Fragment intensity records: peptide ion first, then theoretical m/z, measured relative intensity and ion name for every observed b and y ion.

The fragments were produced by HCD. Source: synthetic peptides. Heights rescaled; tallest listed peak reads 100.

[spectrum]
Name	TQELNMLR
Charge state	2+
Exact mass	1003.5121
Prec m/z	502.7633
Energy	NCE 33
#Mass, Abundance, Annotation
175.119, 18, y(1)
230.114, 28, b(2)
288.203, 7, y(2)
323.689, 1, y(5)++
359.156, 6, b(3)
419.243, 8, y(3)
533.286, 26, y(4)
646.370, 37, y(5)
775.413, 100, y(6)
903.472, 5, y(7)

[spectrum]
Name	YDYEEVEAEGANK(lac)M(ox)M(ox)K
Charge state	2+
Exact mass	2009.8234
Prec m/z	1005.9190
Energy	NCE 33
#Mass, Abundance, Annotation
147.113, 14, y(1)
279.098, 100, b(2)
294.148, 25, y(2)
441.184, 24, y(3)
442.161, 21, b(3)
755.343, 19, y(5)
1570.654, 19, b(13)

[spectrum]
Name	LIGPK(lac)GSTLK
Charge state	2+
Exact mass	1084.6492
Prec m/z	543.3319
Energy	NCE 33
#Mass, Abundance, Annotation
147.113, 9, y(1)
227.175, 70, b(2)
260.197, 2, y(2)
284.197, 3, b(3)
353.211, 2, y(6)++
361.245, 3, y(3)
401.737, 24, y(7)++
430.248, 38, y(8)++
448.277, 2, y(4)
486.790, 6, y(9)++
505.298, 20, y(5)
705.414, 11, y(6)
802.467, 13, y(7)
859.488, 100, y(8)
972.572, 4, y(9)

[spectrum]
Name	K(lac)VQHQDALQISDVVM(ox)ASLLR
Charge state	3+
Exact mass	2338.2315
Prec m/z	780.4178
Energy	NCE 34
#Mass, Abundance, Annotation
175.119, 61, y(1)
288.203, 17, y(2)
300.192, 9, b(2)
401.287, 13, y(3)
404.701, 31, b(6)++
428.250, 7, b(3)
440.220, 37, b(7)++
488.319, 24, y(4)
496.762, 25, b(8)++
559.356, 32, y(5)
560.791, 28, b(9)++
565.309, 9, b(4)
706.392, 30, y(6)
805.460, 37, y(7)
808.395, 17, b(6)
879.432, 100, b(7)
904.528, 11, y(8)
992.516, 73, b(8)
1019.555, 18, y(9)
1106.587, 53, y(10)
1120.575, 60, b(9)
1219.672, 23, y(11)
1233.659, 10, b(10)
1347.730, 5, y(12)
1435.718, 6, b(12)